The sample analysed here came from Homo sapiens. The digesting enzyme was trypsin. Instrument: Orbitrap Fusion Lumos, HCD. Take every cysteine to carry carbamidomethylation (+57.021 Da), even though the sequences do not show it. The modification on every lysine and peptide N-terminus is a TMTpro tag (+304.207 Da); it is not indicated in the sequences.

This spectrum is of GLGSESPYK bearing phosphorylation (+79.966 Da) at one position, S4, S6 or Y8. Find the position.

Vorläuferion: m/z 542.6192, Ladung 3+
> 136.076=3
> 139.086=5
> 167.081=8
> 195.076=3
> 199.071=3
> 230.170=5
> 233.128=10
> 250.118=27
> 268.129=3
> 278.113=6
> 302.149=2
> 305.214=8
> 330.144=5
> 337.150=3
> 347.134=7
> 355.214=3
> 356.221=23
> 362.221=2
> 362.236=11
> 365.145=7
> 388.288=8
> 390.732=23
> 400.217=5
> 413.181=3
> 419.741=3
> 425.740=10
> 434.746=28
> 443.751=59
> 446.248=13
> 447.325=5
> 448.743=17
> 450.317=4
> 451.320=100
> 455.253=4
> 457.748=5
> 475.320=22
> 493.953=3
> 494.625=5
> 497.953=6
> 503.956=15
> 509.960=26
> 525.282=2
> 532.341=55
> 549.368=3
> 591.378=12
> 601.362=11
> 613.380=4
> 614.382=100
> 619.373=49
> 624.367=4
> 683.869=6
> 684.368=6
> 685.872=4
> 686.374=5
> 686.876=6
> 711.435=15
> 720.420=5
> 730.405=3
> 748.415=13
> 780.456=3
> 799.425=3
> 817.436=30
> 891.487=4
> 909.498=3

The site is S6, and the peptide is written GLGSES(+79.97)PYK. Agreement with b4 at 619.373 and b5 at 748.415 is found for S6 but not for S4. Ion evidence (y3²⁺ at 356.221, y2 at 614.382 and y3 at 711.435) fits S6, not Y8.

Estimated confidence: 99%
Peak identities:
- 136.08: Imm-Y
- 305.21: cleaved tag
- 356.22: y3²⁺
- 362.24: b1
- 390.73: y4-H3PO4²⁺
- 447.33: a2
- 451.32: y1
- 455.25: y5-H3PO4²⁺
- 475.32: b2
- 509.96: precursor-H3PO4³⁺
- 532.34: b3
- 591.38: a4
- 601.36: b4-H2O
- 614.38: y2
- 619.37: b4
- 711.44: y3
- 720.42: a5
- 730.41: b5-H2O
- 748.42: b5
- 780.46: y4-H3PO4
- 817.44: b6-H3PO4
- 909.50: y5-H3PO4